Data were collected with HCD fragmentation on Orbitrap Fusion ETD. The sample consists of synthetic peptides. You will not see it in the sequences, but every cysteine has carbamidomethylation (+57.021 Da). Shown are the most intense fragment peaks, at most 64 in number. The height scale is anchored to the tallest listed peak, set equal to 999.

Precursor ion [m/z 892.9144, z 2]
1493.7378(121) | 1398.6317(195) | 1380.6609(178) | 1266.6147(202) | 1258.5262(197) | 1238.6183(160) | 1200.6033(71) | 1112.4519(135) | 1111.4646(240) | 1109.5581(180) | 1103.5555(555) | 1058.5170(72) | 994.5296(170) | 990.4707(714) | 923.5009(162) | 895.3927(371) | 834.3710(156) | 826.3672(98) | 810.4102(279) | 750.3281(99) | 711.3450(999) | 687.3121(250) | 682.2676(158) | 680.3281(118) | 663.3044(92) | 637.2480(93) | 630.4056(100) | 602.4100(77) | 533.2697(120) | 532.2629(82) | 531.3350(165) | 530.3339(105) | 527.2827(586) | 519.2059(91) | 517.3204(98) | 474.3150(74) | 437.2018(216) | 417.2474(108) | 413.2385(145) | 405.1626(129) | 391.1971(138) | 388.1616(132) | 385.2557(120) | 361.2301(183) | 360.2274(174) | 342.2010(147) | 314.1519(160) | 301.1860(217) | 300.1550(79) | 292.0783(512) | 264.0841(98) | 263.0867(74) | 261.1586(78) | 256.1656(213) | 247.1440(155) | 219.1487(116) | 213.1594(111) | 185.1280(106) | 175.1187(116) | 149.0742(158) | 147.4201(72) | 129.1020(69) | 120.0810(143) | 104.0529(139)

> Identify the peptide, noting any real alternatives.
1) MCLNYLVGFCPEGPK (99%)

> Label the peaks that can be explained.
301.19 y3; 527.28 y5; 687.31 y6; 990.47 y9; 1103.56 y10; 1266.61 y11; 1380.66 y12; 1493.74 y13; 292.08 b2; 405.16 b3; 519.21 b4; 682.27 b5; 129.10 y1-18; 437.20 y8-18^2+; 264.08 a2; 388.16 CLN internal; 391.20 LNY internal; 417.25 LVGF internal; 104.05 imm(M); 120.08 imm(F)

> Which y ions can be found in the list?
y3, y5, y6, y9, y10, y11, y12 and y13.